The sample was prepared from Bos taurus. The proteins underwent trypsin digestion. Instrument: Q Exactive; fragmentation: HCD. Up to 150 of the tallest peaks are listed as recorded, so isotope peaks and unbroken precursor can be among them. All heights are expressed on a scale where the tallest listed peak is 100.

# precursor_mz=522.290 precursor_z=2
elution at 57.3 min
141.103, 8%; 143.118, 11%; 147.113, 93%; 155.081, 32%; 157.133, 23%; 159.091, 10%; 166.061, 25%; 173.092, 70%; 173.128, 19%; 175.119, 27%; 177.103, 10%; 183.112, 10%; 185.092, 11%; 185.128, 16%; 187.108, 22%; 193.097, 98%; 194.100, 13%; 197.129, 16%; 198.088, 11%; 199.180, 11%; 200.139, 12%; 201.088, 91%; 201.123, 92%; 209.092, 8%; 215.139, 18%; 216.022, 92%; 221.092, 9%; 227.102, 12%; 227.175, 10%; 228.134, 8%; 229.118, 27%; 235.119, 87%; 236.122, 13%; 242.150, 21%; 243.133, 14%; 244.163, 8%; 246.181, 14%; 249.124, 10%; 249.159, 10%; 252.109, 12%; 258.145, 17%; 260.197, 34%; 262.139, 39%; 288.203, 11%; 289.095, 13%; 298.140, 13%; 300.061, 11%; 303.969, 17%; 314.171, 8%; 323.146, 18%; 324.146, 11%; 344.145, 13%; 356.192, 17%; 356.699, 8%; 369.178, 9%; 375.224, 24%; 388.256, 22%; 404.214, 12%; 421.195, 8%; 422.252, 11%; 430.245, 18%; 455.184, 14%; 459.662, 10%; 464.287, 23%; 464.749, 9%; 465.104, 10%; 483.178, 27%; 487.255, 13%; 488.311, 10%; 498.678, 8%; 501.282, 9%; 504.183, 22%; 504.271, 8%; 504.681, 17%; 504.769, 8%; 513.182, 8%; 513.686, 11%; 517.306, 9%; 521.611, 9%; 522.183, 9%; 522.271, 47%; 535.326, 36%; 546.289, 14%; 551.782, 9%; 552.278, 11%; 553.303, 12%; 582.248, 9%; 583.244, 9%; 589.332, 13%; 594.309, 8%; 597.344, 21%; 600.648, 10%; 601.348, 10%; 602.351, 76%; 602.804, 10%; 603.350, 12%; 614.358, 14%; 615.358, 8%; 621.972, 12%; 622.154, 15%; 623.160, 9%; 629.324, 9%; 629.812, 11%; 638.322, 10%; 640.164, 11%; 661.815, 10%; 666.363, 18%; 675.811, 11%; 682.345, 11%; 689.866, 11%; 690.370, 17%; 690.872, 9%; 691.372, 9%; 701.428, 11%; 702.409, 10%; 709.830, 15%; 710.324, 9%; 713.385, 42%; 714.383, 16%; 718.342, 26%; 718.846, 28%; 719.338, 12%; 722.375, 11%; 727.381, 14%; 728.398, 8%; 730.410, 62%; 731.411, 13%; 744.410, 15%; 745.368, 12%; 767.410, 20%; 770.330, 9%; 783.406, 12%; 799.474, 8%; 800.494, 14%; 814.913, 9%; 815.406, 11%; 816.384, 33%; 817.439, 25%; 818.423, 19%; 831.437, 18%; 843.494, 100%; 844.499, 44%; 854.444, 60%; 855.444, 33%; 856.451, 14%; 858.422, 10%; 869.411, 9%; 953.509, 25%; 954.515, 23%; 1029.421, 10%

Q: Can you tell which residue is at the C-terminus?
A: Lysine (K).

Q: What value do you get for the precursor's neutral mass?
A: It is 1042.565 Da, since (m/z − 1.00728) × 2 gives that value.

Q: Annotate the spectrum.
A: y1 +K (147.11), y2 +D (262.14), y3 +L (375.22), y4 +L (488.31), y5 +N (602.35), y6 +Q (730.41), y7 +I (843.49), y7²⁺ (422.25), b2 +AE (201.09), b3 +I (314.17), y6-NH3 (713.39), y6-H2O²⁺ (356.70), a2 (173.09), internal IQN (356.19), y5 iso1 (603.35), y6-NH3 iso1 (714.38), y6 iso1 (731.41), y7 iso1 (844.50)

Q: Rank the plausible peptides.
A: AEIQNLLDK
Estimated confidence: high, 99%
Probably mixed in: GAC(cam)ANHVSTMAGFLK (3+), giving y2 (260.20), b3 (289.10), y4 (464.29), y5 (535.33), y6 (666.36), y7 (767.41), y8 (854.44), y9 (953.51), b10 (1029.42)